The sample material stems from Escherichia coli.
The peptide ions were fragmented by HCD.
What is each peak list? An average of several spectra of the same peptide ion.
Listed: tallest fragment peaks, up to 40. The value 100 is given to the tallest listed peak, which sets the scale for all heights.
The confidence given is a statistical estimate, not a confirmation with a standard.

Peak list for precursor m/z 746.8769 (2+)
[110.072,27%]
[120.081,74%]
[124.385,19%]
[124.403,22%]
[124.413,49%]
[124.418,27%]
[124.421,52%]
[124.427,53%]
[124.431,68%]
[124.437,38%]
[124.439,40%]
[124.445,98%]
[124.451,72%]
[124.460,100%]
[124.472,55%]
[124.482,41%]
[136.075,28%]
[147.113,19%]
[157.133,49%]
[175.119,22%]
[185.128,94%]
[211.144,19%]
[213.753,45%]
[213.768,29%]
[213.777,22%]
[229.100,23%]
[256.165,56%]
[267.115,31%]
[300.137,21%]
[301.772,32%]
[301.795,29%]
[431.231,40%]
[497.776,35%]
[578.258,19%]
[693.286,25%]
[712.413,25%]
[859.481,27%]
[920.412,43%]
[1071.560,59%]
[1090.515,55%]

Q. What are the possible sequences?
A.
1. LAAFGINLDMNADK, probability 99%

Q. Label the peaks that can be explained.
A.
| m/z | ion |
|---|---|
| 120.081 | imm. F |
| 147.113 | y1 |
| 157.133 | a2 |
| 185.128 | b2 |
| 256.165 | b3 |
| 578.258 | y5 |
| 693.286 | y6 |
| 920.412 | y8 |
| 1090.515 | y10 |

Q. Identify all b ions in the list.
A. b2 and b3.

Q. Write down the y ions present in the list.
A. y1, y5, y6, y8 and y10.